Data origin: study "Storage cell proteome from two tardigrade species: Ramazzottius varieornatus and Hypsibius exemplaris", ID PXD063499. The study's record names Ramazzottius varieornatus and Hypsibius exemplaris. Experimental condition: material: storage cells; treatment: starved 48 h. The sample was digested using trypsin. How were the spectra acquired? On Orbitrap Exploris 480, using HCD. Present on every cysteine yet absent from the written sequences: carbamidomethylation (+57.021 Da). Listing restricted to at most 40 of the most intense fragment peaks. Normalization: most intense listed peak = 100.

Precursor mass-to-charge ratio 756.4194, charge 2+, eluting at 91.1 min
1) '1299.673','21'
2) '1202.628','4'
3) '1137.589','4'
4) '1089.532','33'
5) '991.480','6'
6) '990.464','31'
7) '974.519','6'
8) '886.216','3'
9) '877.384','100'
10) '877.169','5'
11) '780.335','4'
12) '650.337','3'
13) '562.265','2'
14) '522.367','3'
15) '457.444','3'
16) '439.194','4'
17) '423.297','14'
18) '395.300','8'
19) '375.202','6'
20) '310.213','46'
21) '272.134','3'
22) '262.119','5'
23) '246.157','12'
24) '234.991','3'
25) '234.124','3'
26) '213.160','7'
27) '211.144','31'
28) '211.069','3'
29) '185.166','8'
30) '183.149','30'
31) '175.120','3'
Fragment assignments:
mz,ion
175.120,y1
246.157,y2
562.265,y5
780.335,y7
877.384,y8
439.194,y8++
990.464,y9
1089.532,y10
1202.628,y11
1299.673,y12
650.337,y12++
213.160,b2
310.213,b3
423.297,b4
522.367,b5
185.166,a2
395.300,a4
183.149,internal PI-CO
211.144,internal PI
Peptide call: LVPIVLPMSSNDAR, 99%
Modifications: none
Elemental formula: C66H114N18O20S
Cleavages seen: 9 of 13
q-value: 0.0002
Taxon: Ramazzottius varieornatus
Residues the ladder does not order: L1-V2, M8-S9, S10-D12